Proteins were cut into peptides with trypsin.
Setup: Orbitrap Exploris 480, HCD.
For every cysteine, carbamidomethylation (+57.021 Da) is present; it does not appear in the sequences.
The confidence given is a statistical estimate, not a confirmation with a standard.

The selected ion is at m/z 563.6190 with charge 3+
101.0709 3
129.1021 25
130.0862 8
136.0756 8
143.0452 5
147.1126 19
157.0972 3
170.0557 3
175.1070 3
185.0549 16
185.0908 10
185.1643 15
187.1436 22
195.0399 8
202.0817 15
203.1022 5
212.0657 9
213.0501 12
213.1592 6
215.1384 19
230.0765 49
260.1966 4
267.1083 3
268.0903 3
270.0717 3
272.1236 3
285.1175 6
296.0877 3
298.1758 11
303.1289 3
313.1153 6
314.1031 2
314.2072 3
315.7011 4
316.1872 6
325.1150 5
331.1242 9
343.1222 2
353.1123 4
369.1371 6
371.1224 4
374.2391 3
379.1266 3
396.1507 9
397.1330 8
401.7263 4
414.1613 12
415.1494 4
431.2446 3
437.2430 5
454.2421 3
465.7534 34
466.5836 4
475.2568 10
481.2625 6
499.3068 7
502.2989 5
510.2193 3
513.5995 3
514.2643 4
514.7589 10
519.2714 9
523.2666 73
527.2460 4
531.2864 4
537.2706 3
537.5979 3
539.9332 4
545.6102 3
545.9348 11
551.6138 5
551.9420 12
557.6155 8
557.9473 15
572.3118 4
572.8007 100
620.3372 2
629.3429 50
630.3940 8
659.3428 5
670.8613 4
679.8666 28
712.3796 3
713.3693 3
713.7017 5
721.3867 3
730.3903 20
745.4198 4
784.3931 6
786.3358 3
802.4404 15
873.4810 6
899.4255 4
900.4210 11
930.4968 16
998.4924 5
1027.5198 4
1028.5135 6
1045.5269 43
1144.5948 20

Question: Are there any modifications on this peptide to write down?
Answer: Yes, this peptide has deamidation on N7.

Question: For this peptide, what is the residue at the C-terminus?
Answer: K (lysine).

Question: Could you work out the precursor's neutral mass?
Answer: 1687.835 Da. Working: subtract the proton mass 1.00728 from the m/z, then multiply by 3.

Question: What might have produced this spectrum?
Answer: DNTTIVN(+0.98)GAGDKQNIK 99%

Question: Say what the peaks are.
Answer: 101.07: Q immonium; 129.10: y1-H2O; 130.09: y1-NH3; 147.11: y1; 175.11: int(TT-CO); 185.09: int(TT-H2O); 185.16: int(IV-CO); 187.14: int(TI-CO); 202.08: a2; 203.10: int(TT); 212.07: b2-H2O; 213.05: b2-NH3; 213.16: int(IV); 215.14: int(TI); 230.08: b2; 260.20: y2; 272.12: int(VN(+0.98)G); 298.18: int(TTI-H2O); 303.13: a3; 313.12: b3-H2O; 314.21: int(TIV); 315.70: y5++; 316.19: int(TTI); 331.12: b3; 374.24: y3; 401.73: y7++; 414.16: b4-H2O; 415.15: b4-NH3; 437.24: y8++; 465.75: y9++; 502.30: y4; 514.26: y10-H2O++; 514.76: y10-NH3++; 523.27: y10++; 527.25: b5-H2O; 557.62: p-H2O+++; 557.95: p-NH3+++; 572.80: y11++; 620.34: y12-H2O++; 629.34: y12++; 630.39: y5; 670.86: y13-H2O++; 679.87: y13++; 721.39: y14-H2O++; 730.39: y14++; 745.42: y6; 802.44: y7; 873.48: y8; 930.50: y9; 1027.52: y10-H2O; 1045.53: y10; 1144.59: y11

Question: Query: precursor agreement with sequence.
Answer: Taking 563.6198 as the calculated m/z, the error equals -1.5 ppm.